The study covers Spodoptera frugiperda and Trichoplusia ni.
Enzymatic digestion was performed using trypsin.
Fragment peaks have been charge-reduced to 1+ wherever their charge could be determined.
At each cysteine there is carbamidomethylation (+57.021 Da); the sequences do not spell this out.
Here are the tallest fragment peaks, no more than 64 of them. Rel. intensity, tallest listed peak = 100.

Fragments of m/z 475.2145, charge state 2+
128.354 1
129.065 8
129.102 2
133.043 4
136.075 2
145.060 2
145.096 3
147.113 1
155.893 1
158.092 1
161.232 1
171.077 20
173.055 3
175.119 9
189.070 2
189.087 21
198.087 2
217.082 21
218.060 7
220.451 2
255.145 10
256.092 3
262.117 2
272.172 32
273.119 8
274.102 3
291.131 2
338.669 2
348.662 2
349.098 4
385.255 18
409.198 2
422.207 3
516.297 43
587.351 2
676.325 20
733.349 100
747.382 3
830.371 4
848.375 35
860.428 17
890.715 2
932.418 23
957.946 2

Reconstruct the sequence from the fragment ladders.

Converting the precursor at m/z 475.2145 (2+) to neutral mass gives 948.414 Da.

y ions read from the C-terminal end; the starting point is water plus a proton (19.018):
y1 175.119: +156.101 = R
y2 272.172: +97.053 = P
y3 385.255: +113.083 = L/I
y4 516.297: +131.042 = M
y5 676.325: +160.028 = C(+57.02)
y6 733.349: +57.024 = G
y7 848.375: +115.026 = D
Whole peptide (MH+) minus the last y ion: 101.05 = T

b series | from N-terminus | start H+ (1.007):
b2 217.082: +216.075 = a gap that may be D + T, or E + S (this step gives no order)
b3 274.102: +57.020 = G

We match the spectrum to TDGCMLPR, calculated mass 948.416 Da. The ladders do not distinguish L from I.

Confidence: 99%
Fragment annotation: 133.043 imm. C(cam), 145.060 int. DG-CO, 158.092 y1-NH3, 173.055 int. DG, 175.119 y1, 189.087 a2, 217.082 b2, 218.060 int. GC, 255.145 y2-NH3, 256.092 b3-H2O, 272.172 y2, 274.102 b3, 338.669 y5++, 349.098 int. GCM, 385.255 y3, 516.297 y4, 676.325 y5, 733.349 y6, 830.371 y7-H2O, 848.375 y7